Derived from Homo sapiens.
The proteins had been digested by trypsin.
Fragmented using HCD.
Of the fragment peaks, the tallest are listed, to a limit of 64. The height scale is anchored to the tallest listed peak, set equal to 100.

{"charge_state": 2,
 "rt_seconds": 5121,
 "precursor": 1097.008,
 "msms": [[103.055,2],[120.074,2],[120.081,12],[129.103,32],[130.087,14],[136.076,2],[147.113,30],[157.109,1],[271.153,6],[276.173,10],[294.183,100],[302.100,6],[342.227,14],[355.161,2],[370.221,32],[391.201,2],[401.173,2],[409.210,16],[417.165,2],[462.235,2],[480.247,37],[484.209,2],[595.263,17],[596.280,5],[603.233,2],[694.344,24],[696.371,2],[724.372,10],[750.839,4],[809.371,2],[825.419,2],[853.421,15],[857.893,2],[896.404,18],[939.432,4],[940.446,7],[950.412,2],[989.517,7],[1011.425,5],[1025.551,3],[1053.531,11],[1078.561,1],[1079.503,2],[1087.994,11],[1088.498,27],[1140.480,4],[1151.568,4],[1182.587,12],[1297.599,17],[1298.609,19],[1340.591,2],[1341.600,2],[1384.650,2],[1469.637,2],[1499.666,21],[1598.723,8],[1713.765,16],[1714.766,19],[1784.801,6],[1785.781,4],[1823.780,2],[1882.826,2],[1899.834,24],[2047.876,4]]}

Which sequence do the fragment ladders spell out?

Taking the precursor at m/z 1097.008 with its charge of 2+, we get a neutral mass of 2192.001 Da.

y ladder (C-terminus first), start = water + proton (19.018):
y1 147.113: +128.095 = K
y2 294.183: +147.070 = F
y3 409.210: +115.027 = D
y4 480.247: +71.037 = A
y6 694.344: +214.097 = a gap (could be D + V, in either order)
y7 809.371: +115.027 = D
y8 896.404: +87.033 = S
y9 1011.425: +115.021 = D
y10 1140.480: +129.055 = E
y12 1340.591: +200.111 = a gap (could be L/I + S, or T + V, in either order)
y13 1469.637: +129.046 = E
y ion 1823.780: +354.143 = residues not identified by this step
Mass difference, last y ion to MH+: 369.23 = residues not identified by this step

b ladder, starting at 1.007 for a proton, read from the N-terminus:
b2 271.153: +270.146 = a gap (could be N + R, in either order)
b3 370.221: +99.068 = V
b ion 724.372: +354.151 = residues not identified by this step
b ion 853.421: +129.049 = E
b ion 940.446: +87.025 = S
b ion 1053.531: +113.085 = L/I
b ion 1182.587: +129.056 = E
b ion 1297.599: +115.012 = D
b ion 1384.650: +87.051 = S
b ion 1499.666: +115.016 = D
b ion 1598.723: +99.057 = V
b ion 1713.765: +115.042 = D
b ion 1784.801: +71.036 = A
b ion 1899.834: +115.033 = D
MH+ - H2O - last b ion: 275.16 = a gap (could be F + K, in either order)

Partial sequence: [gap 270.146]V[gap 354.151]ESLEDSDVDADFK. Mass does not tell L from I, so L stands for either.

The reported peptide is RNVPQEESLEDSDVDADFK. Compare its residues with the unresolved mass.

The gap of 270.146 is RN, calculated 270.144.
The gap of 354.151 is PQE, calculated 354.154.
Peptide mass: 2191.987 Da (calculated).

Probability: 99%
Matched peaks:
* 120.081 = Imm-F
* 129.103 = y1-H2O
* 130.087 = y1-NH3
* 147.113 = y1
* 271.153 = b2
* 276.173 = y2-H2O
* 294.183 = y2
* 302.100 = int. DAD
* 342.227 = a3
* 355.161 = int. PQE
* 370.221 = b3
* 391.201 = y3-H2O
* 409.210 = y3
* 417.165 = int. DSDV
* 462.235 = y4-H2O
* 480.247 = y4
* 484.209 = int. PQEE
* 694.344 = y6
* 724.372 = b6
* 809.371 = y7
* 825.419 = a7
* 853.421 = b7
* 896.404 = y8
* 940.446 = b8
* 950.412 = b17 2+
* 1011.425 = y9
* 1053.531 = b9
* 1087.994 = p-H2O 2+
* 1088.498 = p-NH3 2+
* 1140.480 = y10
* 1182.587 = b10
* 1297.599 = b11
* 1298.609 = b11 iso1
* 1340.591 = y12
* 1341.600 = y12 iso1
* 1384.650 = b12
* 1469.637 = y13
* 1499.666 = b13
* 1598.723 = b14
* 1713.765 = b15
* 1714.766 = b15 iso1
* 1784.801 = b16
* 1823.780 = y16
* 1899.834 = b17